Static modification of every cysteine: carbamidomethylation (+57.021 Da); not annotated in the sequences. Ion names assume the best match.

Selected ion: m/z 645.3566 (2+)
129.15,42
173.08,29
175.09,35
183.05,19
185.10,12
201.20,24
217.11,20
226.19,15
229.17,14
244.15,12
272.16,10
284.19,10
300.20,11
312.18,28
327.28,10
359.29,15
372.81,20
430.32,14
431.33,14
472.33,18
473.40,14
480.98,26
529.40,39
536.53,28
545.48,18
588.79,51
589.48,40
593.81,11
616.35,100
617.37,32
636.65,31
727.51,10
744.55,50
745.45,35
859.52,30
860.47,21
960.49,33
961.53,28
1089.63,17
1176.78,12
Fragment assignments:
175.09: y1
359.29: y3
472.33: y4
529.40: y5
616.35: y6
744.55: y7
372.81: y7++
859.52: y8
430.32: y8++
960.49: y9
480.98: y9++
1089.63: y10
545.48: y10++
1176.78: y11
588.79: y11++
201.20: b2
431.33: b4
229.17: y2-NH3
727.51: y7-NH3
536.53: y10-H2O++
183.05: b2-H2O
312.18: b3-H2O
173.08: a2
636.65: precursor-H2O++
617.37: y6 iso1
860.47: y8 iso1
Sequences that fit:
1. LSETDKSGLLAR, high
PTMs: none
Monoisotopic mass: 1288.6987 Da
Mass error: -0.0 ppm
Backbone bonds with an ion: 10 of 11
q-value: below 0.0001

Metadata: The sample was prepared from Mycolicibacterium smegmatis. Experimental condition: material: whole cells; medium: Middlebrook 7H9; time: mid-exponential phase (OD600 0.8); genotype: wild type. Proteins were subjected to digestion with trypsin. Data acquired on Orbitrap Fusion. Fragment tolerance: 0.5 m/z.